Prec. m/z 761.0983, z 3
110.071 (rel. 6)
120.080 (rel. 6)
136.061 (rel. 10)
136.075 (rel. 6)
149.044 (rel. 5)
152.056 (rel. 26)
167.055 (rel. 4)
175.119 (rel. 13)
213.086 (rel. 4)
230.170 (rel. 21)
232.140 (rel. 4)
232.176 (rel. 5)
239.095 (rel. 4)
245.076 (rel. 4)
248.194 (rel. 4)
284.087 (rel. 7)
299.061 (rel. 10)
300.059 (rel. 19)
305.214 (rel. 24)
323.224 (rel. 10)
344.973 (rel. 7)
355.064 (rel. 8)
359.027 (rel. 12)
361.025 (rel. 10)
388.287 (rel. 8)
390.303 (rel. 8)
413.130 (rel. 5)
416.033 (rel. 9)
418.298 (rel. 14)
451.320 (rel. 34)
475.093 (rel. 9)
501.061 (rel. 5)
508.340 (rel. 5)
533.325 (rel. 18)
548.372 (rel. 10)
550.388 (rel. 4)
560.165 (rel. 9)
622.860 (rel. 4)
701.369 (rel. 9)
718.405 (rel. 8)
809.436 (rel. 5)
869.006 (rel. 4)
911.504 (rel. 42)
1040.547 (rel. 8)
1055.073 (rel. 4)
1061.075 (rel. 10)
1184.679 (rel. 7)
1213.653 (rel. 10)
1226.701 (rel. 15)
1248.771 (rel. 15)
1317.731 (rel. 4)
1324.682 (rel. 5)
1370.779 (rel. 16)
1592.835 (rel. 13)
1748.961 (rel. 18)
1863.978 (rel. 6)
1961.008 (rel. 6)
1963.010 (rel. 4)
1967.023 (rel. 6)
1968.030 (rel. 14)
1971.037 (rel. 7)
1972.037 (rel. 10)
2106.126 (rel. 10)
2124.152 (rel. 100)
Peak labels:
ion	m/z
y9	911.504
tag ion	305.214
b2	533.325
y13	1748.961
b6	1370.779
b1	418.298
y1	175.119
y7	701.369
a1	390.303
y10	1040.547
y14	1863.978
immonium F	120.080
b4	809.436
b10++	869.006
y2	232.140
Likeliest peptide: (+304.21)-IDFEK(+304.21)EPLGVNAQGR [0.99]
Explained intensity: 27% | Bond coverage: 9 of 14 | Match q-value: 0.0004 | From protein: Cytoplasmic aconitate hydratase (Aco1, P28271) | Organism: Mus musculus | Order taken from the database: F3-E4, P7-L8, G9-V10, N11-Q13

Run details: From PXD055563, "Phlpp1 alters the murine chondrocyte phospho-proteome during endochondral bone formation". Species of origin: Mus musculus. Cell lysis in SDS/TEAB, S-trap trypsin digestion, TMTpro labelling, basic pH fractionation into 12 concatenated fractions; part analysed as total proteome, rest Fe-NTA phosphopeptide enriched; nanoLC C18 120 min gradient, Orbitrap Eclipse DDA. Experimental condition: material: chondrocytes; extract: phosphopeptide enriched (Fe-NTA); fraction: 07. The digest was prepared with trypsin.